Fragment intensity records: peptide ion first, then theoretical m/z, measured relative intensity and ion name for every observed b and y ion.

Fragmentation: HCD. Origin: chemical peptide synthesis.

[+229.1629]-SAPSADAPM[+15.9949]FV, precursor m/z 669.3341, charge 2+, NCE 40
265.155	9	y2
317.202	14	b1
388.239	36	b2
412.190	3	y3
509.243	6	y4
572.324	10	b4
643.361	9	b5
758.388	100	b6
829.425	39	b7
926.478	3	b8

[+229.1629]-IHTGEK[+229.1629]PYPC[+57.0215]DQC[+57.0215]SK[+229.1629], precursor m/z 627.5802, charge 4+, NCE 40
240.660	20	b2^2
291.184	15	b3^2
319.695	18	b4^2
343.254	61	b1
375.566	40	b6^3
376.276	82	y1
384.216	31	b5^2
407.917	17	b7^3
462.271	4	b8^3
463.308	100	y2
480.313	46	b2
562.845	91	b6^2
581.361	10	b3
586.308	3	b11^3
623.338	72	y3
638.382	7	b4
692.903	46	b8^2
751.397	18	y4
767.425	27	b5
866.424	14	y5
878.958	17	b11^2
1123.507	6	y7

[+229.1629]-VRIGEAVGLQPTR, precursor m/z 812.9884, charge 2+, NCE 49
175.119	100	y1
276.167	4	y2
329.239	50	b1
373.219	33	y3
428.266	18	b6^2
477.800	10	b7^2
485.340	21	b2
501.278	4	y4
506.311	31	b8^2
614.362	4	y5
626.882	3	b10^2
655.445	4	b4
671.383	8	y6
770.452	4	y7
784.488	30	b5
841.489	11	y8
855.525	13	b6
954.593	5	b7
970.532	3	y9
1011.615	19	b8
1027.553	6	y10
1124.699	4	b9
1140.637	4	y11

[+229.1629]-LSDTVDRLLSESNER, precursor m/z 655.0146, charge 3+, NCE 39
175.119	99	y1
304.162	8	y2
343.254	29	b1
418.204	4	y3
430.286	7	b2
505.237	39	y4
508.782	29	b7^2
545.313	82	b3
552.294	100	y9^2
565.324	7	b8^2
609.807	3	y10^2
621.866	16	b9^2
634.279	14	y5
646.361	47	b4
659.341	3	y11^2
665.382	12	b10^2
709.865	83	y12^2
721.311	54	y6
729.904	28	b11^2
745.429	23	b5
767.379	7	y13^2
773.420	14	b12^2
810.895	20	y14^2
830.441	19	b13^2
834.395	38	y7
860.456	32	b6
894.962	25	b14^2
947.479	25	y8

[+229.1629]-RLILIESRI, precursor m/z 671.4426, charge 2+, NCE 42
132.102	4	y1
288.203	8	y2
363.265	22	b4^2
375.235	100	y3
386.271	55	b1
419.807	21	b5^2
484.329	43	b6^2
499.355	13	b2
504.278	10	y4
605.895	45	b8^2
612.439	17	b3
617.362	13	y5
725.523	31	b4
730.446	20	y6
838.608	23	b5
843.530	50	y7
956.614	31	y8
967.650	58	b6

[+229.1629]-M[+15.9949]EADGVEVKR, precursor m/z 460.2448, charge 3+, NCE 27
175.119	15	y1
201.645	8	y3^2
266.166	13	y4^2
303.214	12	y2
315.700	12	y5^2
344.211	77	y6^2
377.206	7	b1
402.282	28	y3
437.243	6	y8^2
506.248	40	b2
531.325	100	y4
577.285	15	b3
630.393	7	y5
687.415	20	y6
692.312	33	b4
749.334	55	b5
802.442	15	y7
848.402	9	b6
977.445	5	b7

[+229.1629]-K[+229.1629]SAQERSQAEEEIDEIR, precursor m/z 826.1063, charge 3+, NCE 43
175.119	96	y1
288.203	100	y2
294.218	4	b1^2
337.734	3	b2^2
373.252	3	b3^2
417.246	71	y3
437.282	10	b4^2
501.803	8	b5^2
532.273	8	y4
587.428	17	b1
623.369	8	b7^2
645.357	14	y5
674.460	4	b2
722.917	4	b9^2
737.860	3	y12^2
745.497	4	b3
774.399	13	y6
787.439	10	b10^2
802.382	4	y13^2
851.960	14	b11^2
873.556	4	b4
903.442	11	y7
916.481	17	b12^2
1002.598	5	b5
1030.537	17	b14^2
1032.484	4	y8
1103.521	7	y9
1151.600	4	b16^2
1318.612	5	y11